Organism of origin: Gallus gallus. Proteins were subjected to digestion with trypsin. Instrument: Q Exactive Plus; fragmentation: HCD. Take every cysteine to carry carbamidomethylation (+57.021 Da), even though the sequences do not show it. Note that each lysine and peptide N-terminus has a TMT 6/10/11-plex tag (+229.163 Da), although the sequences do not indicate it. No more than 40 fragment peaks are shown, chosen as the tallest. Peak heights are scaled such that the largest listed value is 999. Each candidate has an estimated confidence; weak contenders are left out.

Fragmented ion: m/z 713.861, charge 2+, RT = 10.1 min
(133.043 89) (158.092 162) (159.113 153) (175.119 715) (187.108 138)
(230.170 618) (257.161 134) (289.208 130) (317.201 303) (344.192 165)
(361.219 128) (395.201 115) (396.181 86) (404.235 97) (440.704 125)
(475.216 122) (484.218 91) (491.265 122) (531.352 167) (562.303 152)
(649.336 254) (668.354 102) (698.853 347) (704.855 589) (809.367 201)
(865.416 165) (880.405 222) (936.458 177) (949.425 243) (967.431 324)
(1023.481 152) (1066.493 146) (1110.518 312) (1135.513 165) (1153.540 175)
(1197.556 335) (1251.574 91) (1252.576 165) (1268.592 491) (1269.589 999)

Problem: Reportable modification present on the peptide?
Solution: No, nothing to report.

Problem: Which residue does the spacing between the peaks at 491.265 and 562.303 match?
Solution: The distance between the peaks is 71.038, which fits the residue mass of alanine (A), 71.037.

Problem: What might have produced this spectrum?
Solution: SSSASCASVSVR
Chance of being right: 99%
Close rivals: -

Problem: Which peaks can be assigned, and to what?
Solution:
133.043,C(cam) immonium
158.092,y1-NH3
159.113,int SV-CO
175.119,y1
187.108,int SV
230.170,cleaved tag
257.161,y2-NH3
289.208,a1
317.201,b1
344.192,y3-NH3
361.219,y3
404.235,b2
491.265,b3
562.303,b4
649.336,b5
704.855,parent-H2O++
809.367,b6
865.416,y8
880.405,b7
936.458,y9
949.425,b8-H2O
967.431,b8
1023.481,y10
1066.493,b9
1110.518,y11
1135.513,b10-H2O
1153.540,b10

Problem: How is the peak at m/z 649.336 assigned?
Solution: The ion at m/z 649.336 is b5, corresponding to the first 5 residues (SSSAS), charge 1+.

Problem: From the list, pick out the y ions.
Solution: y1, y3, y8, y9, y10 and y11.